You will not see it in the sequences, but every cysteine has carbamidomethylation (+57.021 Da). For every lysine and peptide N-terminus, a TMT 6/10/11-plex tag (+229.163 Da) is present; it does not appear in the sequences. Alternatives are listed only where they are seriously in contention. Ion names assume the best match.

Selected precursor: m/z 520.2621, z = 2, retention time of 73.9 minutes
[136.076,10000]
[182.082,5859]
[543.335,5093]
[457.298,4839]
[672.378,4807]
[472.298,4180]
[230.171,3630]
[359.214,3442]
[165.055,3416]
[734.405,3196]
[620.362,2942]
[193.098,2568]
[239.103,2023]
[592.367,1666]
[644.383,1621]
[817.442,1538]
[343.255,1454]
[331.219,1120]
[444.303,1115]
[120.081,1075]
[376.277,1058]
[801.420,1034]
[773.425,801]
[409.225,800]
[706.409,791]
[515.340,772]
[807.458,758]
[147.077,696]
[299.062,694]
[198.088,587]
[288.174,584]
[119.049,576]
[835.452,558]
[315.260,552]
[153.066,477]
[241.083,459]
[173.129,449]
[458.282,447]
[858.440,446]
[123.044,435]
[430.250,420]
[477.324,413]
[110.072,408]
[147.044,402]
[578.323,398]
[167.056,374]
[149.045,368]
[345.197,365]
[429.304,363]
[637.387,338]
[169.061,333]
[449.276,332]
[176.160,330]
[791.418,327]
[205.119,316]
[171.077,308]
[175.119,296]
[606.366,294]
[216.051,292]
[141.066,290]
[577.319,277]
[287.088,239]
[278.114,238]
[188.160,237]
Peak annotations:
182.082,y1
239.103,y2
359.214,b1
472.298,b2
543.335,b3
672.378,b4
801.420,b5
858.440,b6
331.219,a1
444.303,a2
515.340,a3
644.383,a4
773.425,a5
136.076,Y immonium
230.171,cleaved tag
Candidates, best first:
1. ELAEEGY (98%)
Mods: only the fixed ones
Calculated mass: 1038.5072 Da
Precursor mass error: +2.3 ppm
Explained intensity: 53%
Backbone bonds with an ion: 6 of 6
Organism: Saccharomyces cerevisiae
Precursor neutral mass: 1038.510 Da
Specificity: one end was not made by the enzyme
Order taken from the database: none

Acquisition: Taxonomy: Saccharomyces cerevisiae. Sample details: strain: BY4743 (diploid); material: isolated nuclei. Cleaved with trypsin. Acquired on Q Exactive.